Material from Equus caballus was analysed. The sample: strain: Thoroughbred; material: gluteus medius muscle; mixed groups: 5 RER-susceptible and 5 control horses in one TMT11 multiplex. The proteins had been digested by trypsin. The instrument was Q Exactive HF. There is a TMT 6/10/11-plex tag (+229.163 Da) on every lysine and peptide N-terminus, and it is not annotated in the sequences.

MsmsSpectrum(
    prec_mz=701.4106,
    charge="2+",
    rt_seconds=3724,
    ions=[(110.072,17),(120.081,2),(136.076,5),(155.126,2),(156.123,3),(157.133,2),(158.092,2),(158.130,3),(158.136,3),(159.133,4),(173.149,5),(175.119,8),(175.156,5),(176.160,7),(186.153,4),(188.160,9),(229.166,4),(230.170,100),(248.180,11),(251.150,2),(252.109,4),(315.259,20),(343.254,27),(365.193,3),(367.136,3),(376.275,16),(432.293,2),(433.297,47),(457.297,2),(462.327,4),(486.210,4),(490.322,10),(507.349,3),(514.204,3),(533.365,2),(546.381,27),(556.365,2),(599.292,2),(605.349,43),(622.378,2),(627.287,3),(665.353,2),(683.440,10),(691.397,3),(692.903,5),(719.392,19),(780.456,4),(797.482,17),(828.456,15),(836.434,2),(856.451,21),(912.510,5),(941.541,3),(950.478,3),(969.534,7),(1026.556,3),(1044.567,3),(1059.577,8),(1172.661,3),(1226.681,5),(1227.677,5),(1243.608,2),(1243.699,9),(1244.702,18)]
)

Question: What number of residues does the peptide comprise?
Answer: Residue count: 8.

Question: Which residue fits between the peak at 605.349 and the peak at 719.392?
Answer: The gap is 114.043, which matches asparagine (N), residue mass 114.043.

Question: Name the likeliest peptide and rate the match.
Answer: LFDNHLGK
Estimated probability: 99%

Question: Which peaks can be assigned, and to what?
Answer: immonium H 110.072; immonium F 120.081; tag ion 230.170; HL internal 251.150; NH internal 252.109; a1 315.259; b1 343.254; NHL internal 365.193; DNH internal 367.136; y1 376.275; y2 433.297; a2 462.327; b2 490.322; FDNH internal 514.204; y3 546.381; b3 605.349; y4 683.440; a4 691.397; parent-NH3 2+ 692.903; b4 719.392; y5-NH3 780.456; y5 797.482; a5 828.456; b5 856.451; y6 912.510; a6 941.541; b6 969.534; b7 1026.556; y7 1059.577

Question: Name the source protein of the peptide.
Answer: Myosin-7 (MYH7, Q8MJU9), residues 552 to 559.

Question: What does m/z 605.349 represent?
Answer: m/z 605.349 is assigned as b3, that is, the first 3 residues (LFD), charge 1+.